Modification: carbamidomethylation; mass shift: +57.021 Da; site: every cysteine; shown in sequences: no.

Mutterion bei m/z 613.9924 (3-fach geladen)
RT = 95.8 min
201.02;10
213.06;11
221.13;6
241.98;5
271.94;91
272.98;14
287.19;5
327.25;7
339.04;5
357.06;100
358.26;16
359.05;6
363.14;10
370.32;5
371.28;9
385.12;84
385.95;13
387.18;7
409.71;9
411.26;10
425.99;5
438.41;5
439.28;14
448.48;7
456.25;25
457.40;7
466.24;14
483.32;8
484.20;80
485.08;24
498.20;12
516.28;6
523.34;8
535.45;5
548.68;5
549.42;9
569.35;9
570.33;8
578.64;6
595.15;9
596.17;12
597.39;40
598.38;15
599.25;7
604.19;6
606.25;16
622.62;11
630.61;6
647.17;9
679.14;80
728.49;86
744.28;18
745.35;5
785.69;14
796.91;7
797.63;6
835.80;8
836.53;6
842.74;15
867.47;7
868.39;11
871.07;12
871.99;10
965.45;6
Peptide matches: {"VGDIVIFNDGYGVKSEK": "99%"}
Modifications: none
Formula: C83H130N20O27
Calculated mass: 1838.9414 Da
Precursor mass error: +7.6 ppm
Intensity explained: 58%
Protein match: Co-chaperonin GroES (groES, P0A6G1)
Protein positions: 61-77
Protein's organism: Escherichia coli
Measured neutral mass: 1838.955 Da
Assignments:
271.94 → b3
363.14 → y3
385.12 → b4
385.95 → b4 M+1
456.25 → a5
466.24 → b5-H2O
484.20 → b5
485.08 → b5 M+1
548.68 → y10(2+)
569.35 → a6
597.39 → b6 or b11(2+)
622.62 → y11(2+)
647.17 → y6
679.14 → y12(2+)
728.49 → y13(2+)
744.28 → b7
745.35 → b7 M+1
842.74 → y15(2+)
867.47 → y8
871.07 → y16(2+)

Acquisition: Biological source: Escherichia coli. The peptides result from digestion with trypsin. Run on LTQ Orbitrap Elite, fragmented with CID. Fragment tolerance: 0.5 m/z.